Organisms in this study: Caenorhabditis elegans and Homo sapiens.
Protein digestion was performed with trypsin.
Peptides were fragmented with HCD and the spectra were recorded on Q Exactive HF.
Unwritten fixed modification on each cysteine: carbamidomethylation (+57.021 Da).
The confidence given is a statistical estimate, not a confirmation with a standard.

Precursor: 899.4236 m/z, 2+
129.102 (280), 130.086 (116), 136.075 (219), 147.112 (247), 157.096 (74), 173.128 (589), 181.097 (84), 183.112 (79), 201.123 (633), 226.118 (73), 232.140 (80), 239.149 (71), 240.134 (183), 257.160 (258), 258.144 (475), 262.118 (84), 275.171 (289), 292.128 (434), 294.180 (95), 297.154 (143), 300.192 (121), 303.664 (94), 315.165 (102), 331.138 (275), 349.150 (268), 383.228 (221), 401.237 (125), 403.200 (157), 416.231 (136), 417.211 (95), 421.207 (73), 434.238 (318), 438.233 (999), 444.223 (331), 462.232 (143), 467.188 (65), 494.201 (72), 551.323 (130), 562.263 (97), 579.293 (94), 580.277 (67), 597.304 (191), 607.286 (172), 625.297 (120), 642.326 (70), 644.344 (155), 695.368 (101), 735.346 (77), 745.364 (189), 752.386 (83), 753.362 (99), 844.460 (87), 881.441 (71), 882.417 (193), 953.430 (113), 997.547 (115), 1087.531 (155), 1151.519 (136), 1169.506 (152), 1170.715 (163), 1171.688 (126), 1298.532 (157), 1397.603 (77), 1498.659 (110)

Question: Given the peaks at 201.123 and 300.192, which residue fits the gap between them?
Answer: The spacing comes out at 99.069. That corresponds to valine (V), residue mass 99.068.

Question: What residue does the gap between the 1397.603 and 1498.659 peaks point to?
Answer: The distance between the peaks is 101.056, which fits the residue mass of threonine (T), 101.048.

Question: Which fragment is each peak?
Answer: 129.102: y1-H2O, 130.086: y1-NH3, 147.112: y1, 173.128: a2, 183.112: b2-H2O, 201.123: b2, 292.128: internal GSF, 294.180: y2, 300.192: b3, 383.228: b4-H2O, 401.237: b4, 953.430: y8, 1169.506: y10, 1298.532: y11, 1397.603: y12, 1498.659: y13

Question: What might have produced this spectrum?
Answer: SLVTVETDAHGSFCFK - 99%